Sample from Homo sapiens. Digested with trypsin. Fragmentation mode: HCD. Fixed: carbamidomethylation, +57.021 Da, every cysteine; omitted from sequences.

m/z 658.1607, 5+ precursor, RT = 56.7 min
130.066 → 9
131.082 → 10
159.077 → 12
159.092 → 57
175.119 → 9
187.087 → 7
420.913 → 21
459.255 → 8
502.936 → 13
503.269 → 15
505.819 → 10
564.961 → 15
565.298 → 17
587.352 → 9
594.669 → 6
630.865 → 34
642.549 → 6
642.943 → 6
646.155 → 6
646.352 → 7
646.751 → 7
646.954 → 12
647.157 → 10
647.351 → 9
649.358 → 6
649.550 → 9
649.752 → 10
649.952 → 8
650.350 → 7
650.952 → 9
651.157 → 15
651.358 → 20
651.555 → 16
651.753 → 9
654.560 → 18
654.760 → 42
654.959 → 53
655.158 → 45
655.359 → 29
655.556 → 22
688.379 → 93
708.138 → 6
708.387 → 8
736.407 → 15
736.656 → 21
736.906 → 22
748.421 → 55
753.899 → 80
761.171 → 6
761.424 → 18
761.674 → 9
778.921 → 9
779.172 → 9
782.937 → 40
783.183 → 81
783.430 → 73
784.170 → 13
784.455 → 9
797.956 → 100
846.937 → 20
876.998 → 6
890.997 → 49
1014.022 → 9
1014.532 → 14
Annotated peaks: 175.119 -> y1 +R, 505.819 -> y7(2+), 587.352 -> y8(2+) +Y, 630.865 -> y9(2+) +S, 420.913 -> y9(3+), 688.379 -> y10(2+) +D, 459.255 -> y10(3+), 753.899 -> y11(2+) +M, 502.936 -> y11(3+), 846.937 -> y12(2+) +W, 564.961 -> y12(3+), 646.751 -> y26(5+), 159.077 -> b2 +GT, 748.421 -> b14(2+), 797.956 -> b15(2+) +V, 890.997 -> b16(2+) +W, 1014.022 -> b18(2+) +MD, 131.082 -> a2, 654.560 -> precursor-18(5+), 654.760 -> precursor-17(5+), 159.092 -> imm W, 503.269 -> y11(3+)+i, 565.298 -> y12(3+)+i, 646.954 -> y26(5+)+i, 647.157 -> y26(5+)+2i, 654.959 -> precursor-17(5+)+i, 655.158 -> precursor-17(5+)+2i, 655.359 -> precursor-17(5+)+3i, 1014.532 -> b18(2+)+i
Proposed peptide: GTSVIARNQVRLAEVWMDSYKKIFYRR
Match probability: 0.90
Mods: none
Elemental formula: C148H236N44O39S
Mass error: +3.5 ppm
Cleavages seen: 10 of 26
Protein match: Polypeptide N-acetylgalactosaminyltransferase 6 (GALNT6, Q8NCL4)
Species: Homo sapiens
Measured neutral mass: 3285.767 Da
Order taken from the database: S3-E14, K21-R26